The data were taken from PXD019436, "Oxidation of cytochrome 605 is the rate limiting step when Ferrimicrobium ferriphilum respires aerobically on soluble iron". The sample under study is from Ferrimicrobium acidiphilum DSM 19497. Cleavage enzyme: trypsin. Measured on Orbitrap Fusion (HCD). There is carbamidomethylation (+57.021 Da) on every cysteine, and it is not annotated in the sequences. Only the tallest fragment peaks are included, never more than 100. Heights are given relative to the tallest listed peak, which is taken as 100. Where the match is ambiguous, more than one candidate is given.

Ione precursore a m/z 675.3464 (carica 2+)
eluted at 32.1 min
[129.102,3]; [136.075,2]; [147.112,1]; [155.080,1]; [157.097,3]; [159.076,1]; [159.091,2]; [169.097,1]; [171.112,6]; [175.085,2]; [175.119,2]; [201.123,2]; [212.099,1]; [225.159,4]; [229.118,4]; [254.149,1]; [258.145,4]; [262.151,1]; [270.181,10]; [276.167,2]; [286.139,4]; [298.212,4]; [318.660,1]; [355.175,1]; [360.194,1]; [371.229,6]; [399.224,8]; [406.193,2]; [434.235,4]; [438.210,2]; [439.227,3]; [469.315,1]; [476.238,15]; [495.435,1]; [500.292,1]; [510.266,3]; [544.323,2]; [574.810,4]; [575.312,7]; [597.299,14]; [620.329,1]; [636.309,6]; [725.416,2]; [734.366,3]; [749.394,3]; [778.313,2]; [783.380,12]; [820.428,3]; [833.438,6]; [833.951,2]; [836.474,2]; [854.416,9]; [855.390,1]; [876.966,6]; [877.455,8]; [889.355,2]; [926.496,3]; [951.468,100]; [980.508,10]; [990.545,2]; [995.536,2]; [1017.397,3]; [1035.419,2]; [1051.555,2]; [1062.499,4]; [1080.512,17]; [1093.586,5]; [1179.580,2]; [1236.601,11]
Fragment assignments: 175.12 [y1+ +R], 276.17 [y2+ +T], 439.23 [y3+ +Y], 510.27 [y4+ +A], 597.30 [y5+ +S], 783.38 [y6+ +W], 854.42 [y7+ +A], 951.47 [y8+ +P], 476.24 [y8++], 1080.51 [y9+ +E], 1179.58 [y10+ +V], 1236.60 [y11+ +G], 171.11 [b2+ +IG], 270.18 [b3+ +V], 399.22 [b4+ +E], 1062.50 [y9-H2O+], 371.23 [a4+], 129.10 [internal GV-CO], 157.10 [internal GV], 159.08 [internal SA], 169.10 [internal PA], 201.12 [internal VE-CO], 229.12 [internal VE], 286.14 [internal GVE], 355.18 [internal PAW], 136.08 [Imm-Y], 159.09 [Imm-W]
Sequences that fit:
1) IGVEPAWSAYTR, 0.99
Modified residues: none
Formula: C62H92N16O18
Precursor mass error: +0.5 ppm
Matched intensity: 68%
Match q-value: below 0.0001
From protein: Histidinol-phosphatase (FEAC_18500, A0A0D8FTC4)
Order not fixed by the main ion series: none